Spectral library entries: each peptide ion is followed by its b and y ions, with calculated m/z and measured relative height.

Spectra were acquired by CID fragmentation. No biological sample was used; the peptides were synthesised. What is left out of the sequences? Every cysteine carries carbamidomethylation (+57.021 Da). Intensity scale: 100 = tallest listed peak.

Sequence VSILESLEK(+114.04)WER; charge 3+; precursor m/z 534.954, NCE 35
175.119 (3) y1 | 187.108 (10) b2 | 300.192 (3) b3 | 304.162 (6) y2
366.693 (7) y4^2+ | 413.276 (3) b4 | 431.214 (4) y5^2+ | 487.756 (5) y6^2+
490.241 (15) y3 | 542.318 (1) b5 | 557.311 (3) b9^2+ | 595.794 (18) y8^2+
650.351 (4) b10^2+ | 652.336 (57) y9^2+ | 708.878 (100) y10^2+ | 714.872 (2) b11^2+
732.379 (7) y4 | 742.435 (2) b7 | 752.394 (89) y11^2+ | 861.421 (5) y5
871.477 (2) b8 | 1061.537 (2) y7 | 1113.615 (1) b9

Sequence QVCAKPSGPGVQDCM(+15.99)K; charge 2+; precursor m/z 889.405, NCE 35
454.179 (13) y3 | 459.202 (6) b4 | 569.206 (23) y4 | 697.264 (6) y5
742.835 (6) b14^2+ | 775.842 (10) y14^2+ | 796.333 (6) y6 | 825.376 (26) y15^2+
828.403 (6) b8 | 853.354 (19) y7 | 950.407 (6) y8 | 1007.428 (10) y9
1081.546 (3) b11 | 1094.460 (6) y10 | 1191.513 (100) y11 | 1209.604 (6) b12
1319.608 (6) y12 | 1324.631 (10) b13

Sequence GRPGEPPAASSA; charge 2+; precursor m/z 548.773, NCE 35
177.087 (4) y2 | 264.119 (7) y3 | 297.653 (4) b6^2+ | 335.156 (6) y4
368.204 (10) b4 | 381.698 (9) b8^2+ | 406.193 (3) y5 | 417.217 (58) b9^2+
460.733 (88) b10^2+ | 497.247 (100) b5 | 504.249 (64) b11^2+ | 520.262 (3) y11^2+
594.299 (4) b6 | 600.299 (62) y7 | 729.341 (1) y8 | 762.389 (35) b8
833.426 (46) b9 | 883.416 (1) y10 | 920.458 (12) b10

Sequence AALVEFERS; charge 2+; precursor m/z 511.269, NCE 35
256.166 (25) b3 | 262.151 (8) y2 | 355.234 (31) b4 | 383.690 (3) y6^2+
391.194 (11) y3 | 440.232 (34) y7^2+ | 458.748 (100) b8^2+ | 475.751 (4) y8^2+
484.277 (40) b5 | 538.262 (38) y4 | 631.345 (8) b6 | 667.305 (90) y5
760.388 (8) b7 | 766.373 (45) y6 | 879.457 (13) y7 | 916.489 (5) b8

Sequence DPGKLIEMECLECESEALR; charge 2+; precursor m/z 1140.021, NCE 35
575.315 (3) y5 | 624.372 (2) b6 | 704.357 (1) y6 | 753.414 (2) b7
864.388 (5) y7 | 884.455 (1) b8 | 993.431 (5) y8 | 1005.471 (3) y16^2+
1013.497 (2) b9 | 1033.981 (12) y17^2+ | 1082.508 (100) y18^2+ | 1106.515 (2) y9
1266.545 (4) y10 | 1286.612 (1) b11 | 1395.588 (4) y11 | 1415.655 (2) b12
1526.628 (5) y12 | 1655.671 (4) y13 | 1768.755 (2) y14 | 1881.839 (2) y15

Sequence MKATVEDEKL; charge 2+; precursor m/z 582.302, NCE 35
260.197 (17) y2 | 331.180 (6) b3 | 389.239 (24) y3 | 417.216 (2) y7^2+
432.228 (6) b4 | 452.708 (3) b8^2+ | 504.266 (16) y4 | 516.755 (100) b9^2+
531.296 (18) b5 | 633.309 (12) y5 | 660.339 (7) b6 | 732.377 (11) y6
775.365 (42) b7 | 833.425 (17) y7 | 904.462 (75) y8 | 1032.557 (8) y9

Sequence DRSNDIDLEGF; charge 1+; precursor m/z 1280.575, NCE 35
473.210 (9) b4 | 588.237 (36) b5 | 701.321 (23) b6 | 816.348 (100) b7
929.432 (7) b8 | 1058.475 (38) b9 | 1115.496 (7) b10 | 1165.548 (92) y10